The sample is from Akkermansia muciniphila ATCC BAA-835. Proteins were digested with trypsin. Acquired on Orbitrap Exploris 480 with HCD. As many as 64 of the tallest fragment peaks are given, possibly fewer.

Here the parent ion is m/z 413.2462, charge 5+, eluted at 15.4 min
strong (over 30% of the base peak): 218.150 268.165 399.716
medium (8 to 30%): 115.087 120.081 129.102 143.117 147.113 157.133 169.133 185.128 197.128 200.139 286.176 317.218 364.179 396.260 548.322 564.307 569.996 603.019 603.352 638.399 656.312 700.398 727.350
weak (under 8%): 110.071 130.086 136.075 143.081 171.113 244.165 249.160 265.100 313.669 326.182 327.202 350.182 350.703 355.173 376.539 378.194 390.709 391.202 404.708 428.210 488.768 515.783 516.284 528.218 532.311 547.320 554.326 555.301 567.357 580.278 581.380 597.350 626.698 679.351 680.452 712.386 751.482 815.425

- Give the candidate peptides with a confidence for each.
  LAAVTRPLLPSKDPAQEKK - 0.99

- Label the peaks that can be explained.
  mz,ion
129.102,y1-H2O
130.086,y1-NH3
147.113,y1
157.133,a2
185.128,b2
350.703,y6 2+
376.539,y10 3+
428.210,int PSKD
515.783,y9 2+
516.284,y9 2+ 13C
532.311,y4
555.301,y10-H2O 2+
564.307,y10 2+
569.996,y15 3+
603.019,y16 3+
603.352,y5
626.698,y17 3+
700.398,y6
815.425,y7

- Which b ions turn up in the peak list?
  b2.

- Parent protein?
  Uncharacterized protein (Amuc_0464, B2UNJ0), residues 170 to 188.

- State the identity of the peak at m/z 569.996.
  Ion y15 3+ is the peak at m/z 569.996: the last 15 residues (TRPLLPSKDPAQEKK), charge 3+.

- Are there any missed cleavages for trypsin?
  2 (after K12 and K18).